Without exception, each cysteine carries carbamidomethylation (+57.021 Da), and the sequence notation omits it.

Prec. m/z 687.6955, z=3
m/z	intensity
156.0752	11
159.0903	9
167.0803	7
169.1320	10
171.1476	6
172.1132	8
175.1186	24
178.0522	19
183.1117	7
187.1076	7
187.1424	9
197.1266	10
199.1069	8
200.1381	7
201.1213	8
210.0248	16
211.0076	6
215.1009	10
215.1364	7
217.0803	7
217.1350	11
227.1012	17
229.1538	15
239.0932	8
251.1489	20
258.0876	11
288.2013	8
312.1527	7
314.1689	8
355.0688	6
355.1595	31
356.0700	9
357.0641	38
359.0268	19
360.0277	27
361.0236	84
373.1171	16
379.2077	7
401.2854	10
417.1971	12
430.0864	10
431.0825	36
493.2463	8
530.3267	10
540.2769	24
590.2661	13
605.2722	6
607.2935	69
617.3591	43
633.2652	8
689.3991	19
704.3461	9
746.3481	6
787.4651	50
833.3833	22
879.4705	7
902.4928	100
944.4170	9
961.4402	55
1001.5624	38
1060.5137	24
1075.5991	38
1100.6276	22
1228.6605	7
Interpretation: LHQNNPEQVVDVASELLR
ID confidence: 99%
Mods: none
Chemical formula: C88H145N27O30
Calculated mass: 2060.0651 Da
Precursor mass error: -0.2 ppm
Intensity explained: 54%
Bond coverage: 15 of 17
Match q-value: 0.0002
Protein match: Importin-4 (Ipo4, Q8VI75)
Position in protein: 1009-1026
Protein's organism: Mus musculus
Measured neutral mass: 2060.065 Da
Peptide ends: one end was not made by the enzyme
Stretches of unproven order: L1-H2, V12-A13
Identified fragments:
156.0752	11	unknown
159.0903	9	unknown
167.0803	7	unknown
169.1320	10	unknown
171.1476	6	unknown
172.1132	8	unknown
175.1186	24	y1
178.0522	19	unknown
183.1117	7	unknown
187.1076	7	internal-VD-CO
187.1424	9	unknown
197.1266	10	unknown
199.1069	8	internal-PE-CO
200.1381	7	unknown
201.1213	8	unknown
210.0248	16	unknown
211.0076	6	unknown
215.1009	10	internal-VD
215.1364	7	unknown
217.0803	7	internal-SE
217.1350	11	unknown
227.1012	17	internal-PE
229.1538	15	unknown
239.0932	8	unknown
251.1489	20	b2
258.0876	11	unknown
288.2013	8	y2
312.1527	7	unknown
314.1689	8	internal-VVD
355.0688	6	unknown
355.1595	31	internal-PEQ
356.0700	9	unknown
357.0641	38	unknown
359.0268	19	unknown
360.0277	27	unknown
361.0236	84	unknown
373.1171	16	unknown
379.2077	7	b3
401.2854	10	y3
417.1971	12	b7^2+
430.0864	10	unknown
431.0825	36	unknown
493.2463	8	b4
530.3267	10	y4
540.2769	24	unknown
590.2661	13	b5-NH3
605.2722	6	unknown
607.2935	69	b5
617.3591	43	y5
633.2652	8	unknown
689.3991	19	unknown
704.3461	9	b6
746.3481	6	unknown
787.4651	50	y7
833.3833	22	b7
879.4705	7	unknown
902.4928	100	y8
944.4170	9	b8-NH3
961.4402	55	b8
1001.5624	38	y9
1060.5137	24	b9
1075.5991	38	unknown
1100.6276	22	y10
1228.6605	7	unknown

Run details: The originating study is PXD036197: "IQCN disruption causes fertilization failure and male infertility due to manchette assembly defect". Sample source (organism): Mus musculus. The sample: strain: C57BL/6J; material: testis; time: 8 weeks of age; extract: calmodulin immunoprecipitation eluate. The protease used was trypsin. These spectra were measured on Q Exactive HF. These are deconvoluted peaks, so an ion of higher charge, the precursor included, can appear at its 1+ m/z.